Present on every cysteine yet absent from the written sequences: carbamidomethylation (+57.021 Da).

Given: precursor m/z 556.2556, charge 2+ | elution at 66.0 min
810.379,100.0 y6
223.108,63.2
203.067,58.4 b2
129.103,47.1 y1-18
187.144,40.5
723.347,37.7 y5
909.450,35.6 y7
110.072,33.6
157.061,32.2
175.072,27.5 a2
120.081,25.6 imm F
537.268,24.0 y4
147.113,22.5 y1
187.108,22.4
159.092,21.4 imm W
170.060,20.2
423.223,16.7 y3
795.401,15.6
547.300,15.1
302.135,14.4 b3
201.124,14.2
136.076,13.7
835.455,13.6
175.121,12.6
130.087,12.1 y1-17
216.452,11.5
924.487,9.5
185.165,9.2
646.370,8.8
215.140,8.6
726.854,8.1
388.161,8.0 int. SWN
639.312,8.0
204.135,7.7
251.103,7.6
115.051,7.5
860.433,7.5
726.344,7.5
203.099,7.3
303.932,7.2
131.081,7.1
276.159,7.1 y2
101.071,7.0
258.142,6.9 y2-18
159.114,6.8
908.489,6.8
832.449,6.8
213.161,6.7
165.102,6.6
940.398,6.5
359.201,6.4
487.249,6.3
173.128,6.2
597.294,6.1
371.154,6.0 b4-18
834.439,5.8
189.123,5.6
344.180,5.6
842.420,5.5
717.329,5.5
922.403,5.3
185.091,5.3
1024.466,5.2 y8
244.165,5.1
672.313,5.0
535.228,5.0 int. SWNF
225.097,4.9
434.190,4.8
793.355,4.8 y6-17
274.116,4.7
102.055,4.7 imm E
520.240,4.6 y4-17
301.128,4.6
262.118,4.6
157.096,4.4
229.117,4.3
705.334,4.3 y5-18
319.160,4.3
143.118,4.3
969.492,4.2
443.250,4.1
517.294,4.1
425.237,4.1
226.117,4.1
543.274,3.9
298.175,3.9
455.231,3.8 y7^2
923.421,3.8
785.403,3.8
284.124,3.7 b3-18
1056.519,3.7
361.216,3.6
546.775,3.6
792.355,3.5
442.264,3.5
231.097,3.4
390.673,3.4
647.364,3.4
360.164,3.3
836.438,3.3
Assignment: SDVSWNFEK (confidence 99%)
Modified residues: none
Molecular formula: C50H70N12O17
Calculated mass: 1110.4982 Da
Precursor error: -1.4 ppm
Matched intensity: 44%
Residues whose order the peaks leave open: none

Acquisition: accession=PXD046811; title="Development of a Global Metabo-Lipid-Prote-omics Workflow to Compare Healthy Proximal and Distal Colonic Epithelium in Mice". The sample originates from Mus musculus. MTBE/MeOH/NH4Cl extraction; protein pellet lysed in urea, reduced, alkylated, trypsin digested, C18 desalted; nanoLC Q Exactive HF-X, DDA, positive mode. Conditions of this sample: genotype: wild type; health: healthy. The protease here was trypsin. Measured on Q Exactive HF-X (HCD).